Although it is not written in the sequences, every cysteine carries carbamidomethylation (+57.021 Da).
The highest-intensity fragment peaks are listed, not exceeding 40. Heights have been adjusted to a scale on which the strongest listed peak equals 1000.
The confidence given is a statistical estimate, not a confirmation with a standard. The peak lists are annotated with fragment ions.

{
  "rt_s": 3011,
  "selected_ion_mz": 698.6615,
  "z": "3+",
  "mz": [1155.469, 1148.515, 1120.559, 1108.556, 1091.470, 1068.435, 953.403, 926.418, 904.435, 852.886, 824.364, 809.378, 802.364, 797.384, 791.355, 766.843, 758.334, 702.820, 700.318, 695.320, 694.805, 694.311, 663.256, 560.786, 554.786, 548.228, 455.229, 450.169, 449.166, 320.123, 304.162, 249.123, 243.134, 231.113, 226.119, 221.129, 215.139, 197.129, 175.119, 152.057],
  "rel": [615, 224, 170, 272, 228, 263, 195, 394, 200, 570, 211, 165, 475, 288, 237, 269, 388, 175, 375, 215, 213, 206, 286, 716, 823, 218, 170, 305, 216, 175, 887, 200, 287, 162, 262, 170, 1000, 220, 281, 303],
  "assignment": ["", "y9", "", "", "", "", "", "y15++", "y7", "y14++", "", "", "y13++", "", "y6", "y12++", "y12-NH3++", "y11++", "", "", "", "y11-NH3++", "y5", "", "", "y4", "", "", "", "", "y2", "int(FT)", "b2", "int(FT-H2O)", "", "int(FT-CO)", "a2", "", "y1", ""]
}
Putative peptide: EIFTAQQQEDIKDEDER (99%)
Elemental formula: C87H136N24O36
Calculated monoisotopic mass: 2092.9549 Da
Error: +3.7 ppm
Protein's organism: Homo sapiens
Order taken from the database: E1-I2, E9-D10, E14-D15

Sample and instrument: In terms of species, the sample is from Homo sapiens. For these spectra the fragmentation method was HCD.